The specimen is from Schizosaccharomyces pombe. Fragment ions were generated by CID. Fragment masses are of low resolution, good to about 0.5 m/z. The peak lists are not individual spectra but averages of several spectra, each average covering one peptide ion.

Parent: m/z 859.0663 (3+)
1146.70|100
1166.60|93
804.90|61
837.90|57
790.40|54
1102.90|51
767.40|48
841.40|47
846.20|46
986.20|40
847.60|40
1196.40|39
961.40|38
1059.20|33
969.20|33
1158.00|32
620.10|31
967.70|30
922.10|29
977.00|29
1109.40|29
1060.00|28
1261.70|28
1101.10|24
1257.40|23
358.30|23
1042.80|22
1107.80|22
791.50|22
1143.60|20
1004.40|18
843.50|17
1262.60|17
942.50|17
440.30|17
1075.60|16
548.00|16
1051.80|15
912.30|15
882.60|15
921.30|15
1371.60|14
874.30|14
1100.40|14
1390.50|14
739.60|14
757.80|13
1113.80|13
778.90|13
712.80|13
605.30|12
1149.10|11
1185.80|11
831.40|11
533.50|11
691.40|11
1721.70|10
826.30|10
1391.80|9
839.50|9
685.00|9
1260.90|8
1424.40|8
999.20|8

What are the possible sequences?
AIVSSFENLNWEAM(+15.99)LSM(+15.99)FDNPK
Confidence: almost certain

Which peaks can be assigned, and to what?
y3	358.30
b5-H2O	440.30
b6	605.30
y5	620.10
y6	767.40
b14^2	804.90
b8-NH3	831.40
y15^2	921.30
b9	961.40
y8	967.70
y16-H2O^2	977.00
y16^2	986.20
y17^2	1059.20
b10	1075.60
y18^2	1102.90
b19^2	1109.40
y19^2	1146.70
b20^2	1166.60
y10	1185.80
y20^2	1196.40
b11	1261.70
b11 iso1	1262.60
b15	1721.70

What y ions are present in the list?
y3, y5, y6, y8, y10, y15, y16, y17, y18, y19 and y20.

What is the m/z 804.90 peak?
m/z 804.90 is identified as b14^2, representing the first 14 residues (AIVSSFENLNWEAM), charge 2+.